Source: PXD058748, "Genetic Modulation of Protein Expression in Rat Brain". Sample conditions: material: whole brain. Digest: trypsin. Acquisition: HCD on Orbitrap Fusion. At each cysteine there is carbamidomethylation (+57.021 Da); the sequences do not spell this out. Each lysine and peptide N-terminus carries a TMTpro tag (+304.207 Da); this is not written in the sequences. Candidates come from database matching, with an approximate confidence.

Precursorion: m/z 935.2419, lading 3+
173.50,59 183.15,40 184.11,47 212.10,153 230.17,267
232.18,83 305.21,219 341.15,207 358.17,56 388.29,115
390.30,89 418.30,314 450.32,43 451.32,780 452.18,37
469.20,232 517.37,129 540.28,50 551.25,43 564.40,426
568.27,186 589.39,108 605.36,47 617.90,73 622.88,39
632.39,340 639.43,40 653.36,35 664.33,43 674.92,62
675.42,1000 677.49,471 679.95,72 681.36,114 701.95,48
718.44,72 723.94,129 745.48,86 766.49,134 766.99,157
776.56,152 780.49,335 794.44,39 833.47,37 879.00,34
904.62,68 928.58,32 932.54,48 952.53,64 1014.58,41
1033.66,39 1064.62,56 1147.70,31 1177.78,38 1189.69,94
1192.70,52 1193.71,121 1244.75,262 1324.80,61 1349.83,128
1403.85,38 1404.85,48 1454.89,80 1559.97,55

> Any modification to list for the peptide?
No, none to report.

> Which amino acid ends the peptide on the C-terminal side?
K = lysine.

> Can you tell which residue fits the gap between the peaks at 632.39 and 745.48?
Observed 113.09, residue mass 113.08, matched to leucine or isoleucine (L/I).

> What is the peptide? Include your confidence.
LVDIKGDPIPNEQVLIK - firm, 99%

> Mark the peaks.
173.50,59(?) 183.15,40(?) 184.11,47(PN-28 internal) 212.10,153(PN internal) 230.17,267(?)
232.18,83(?) 305.21,219(whole tag) 341.15,207(PNE internal) 358.17,56(?) 388.29,115(?)
390.30,89(a1) 418.30,314(b1) 450.32,43(?) 451.32,780(y1) 452.18,37(?)
469.20,232(PNEQ internal) 517.37,129(b2) 540.28,50(?) 551.25,43(?) 564.40,426(y2)
568.27,186(PNEQV internal) 589.39,108(b5^2+) 605.36,47(KGD internal) 617.90,73(b6^2+) 622.88,39(y8^2+)
632.39,340(b3) 639.43,40(?) 653.36,35(?) 664.33,43(?) 674.92,62(?)
675.42,1000(b7^2+) 677.49,471(y3) 679.95,72(?) 681.36,114(PNEQVL internal) 701.95,48(?)
718.44,72(DIKG internal) 723.94,129(b8^2+) 745.48,86(b4) 766.49,134(?) 766.99,157(?)
776.56,152(y4) 780.49,335(b9^2+) 794.44,39(?) 833.47,37(?) 879.00,34(?)
904.62,68(y5) 928.58,32(?) 932.54,48(?) 952.53,64(?) 1014.58,41(b13^2+)
1033.66,39(y6) 1064.62,56(?) 1147.70,31(y7) 1177.78,38(b5) 1189.69,94(?)
1192.70,52(?) 1193.71,121(y16^2+) 1244.75,262(y8) 1324.80,61(?) 1349.83,128(b7)
1403.85,38(?) 1404.85,48(?) 1454.89,80(y10) 1559.97,55(b9)